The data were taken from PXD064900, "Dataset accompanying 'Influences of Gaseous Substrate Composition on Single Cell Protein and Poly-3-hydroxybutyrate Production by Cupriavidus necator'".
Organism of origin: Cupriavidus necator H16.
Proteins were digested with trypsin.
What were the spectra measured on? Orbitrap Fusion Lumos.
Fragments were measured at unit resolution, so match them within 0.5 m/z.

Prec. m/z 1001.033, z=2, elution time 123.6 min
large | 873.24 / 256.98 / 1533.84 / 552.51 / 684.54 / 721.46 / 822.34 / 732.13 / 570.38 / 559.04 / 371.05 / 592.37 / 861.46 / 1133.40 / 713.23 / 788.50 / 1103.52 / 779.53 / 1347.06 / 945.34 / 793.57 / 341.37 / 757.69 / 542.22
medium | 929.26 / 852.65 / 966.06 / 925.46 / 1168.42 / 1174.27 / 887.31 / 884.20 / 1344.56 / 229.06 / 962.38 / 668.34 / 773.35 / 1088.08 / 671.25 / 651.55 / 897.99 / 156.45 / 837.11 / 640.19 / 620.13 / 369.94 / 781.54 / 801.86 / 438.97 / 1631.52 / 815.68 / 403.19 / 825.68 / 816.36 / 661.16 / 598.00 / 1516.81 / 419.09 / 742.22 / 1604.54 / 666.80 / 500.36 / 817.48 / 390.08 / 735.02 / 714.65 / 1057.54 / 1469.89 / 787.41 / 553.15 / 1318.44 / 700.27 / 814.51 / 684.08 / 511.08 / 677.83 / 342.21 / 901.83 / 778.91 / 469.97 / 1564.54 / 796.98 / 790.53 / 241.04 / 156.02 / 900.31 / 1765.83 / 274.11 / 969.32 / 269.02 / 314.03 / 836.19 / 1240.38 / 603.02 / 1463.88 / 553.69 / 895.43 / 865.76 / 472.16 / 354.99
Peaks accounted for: 816.36 y7, 901.83 y17^2, 256.98 b3, 668.34 b7, 229.06 a3, 787.41 a8, 873.24 y16^2 or y8, 1057.54 b10 or y10
Interpretation: AQGLVQAM[Oxidation]EIAGPGFINLR
Est. probability: 90%
Mods: oxidation on M8
Chemical formula: C88H145N25O26S
Calculated mass: 2000.0513 Da
Explained intensity: 10%
Bonds covered: 4 of 18
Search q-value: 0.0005
Protein: Arginine--tRNA ligase (argS, Q0KFB0)
Taxon: Cupriavidus necator
Neutral mass: 2000.051 Da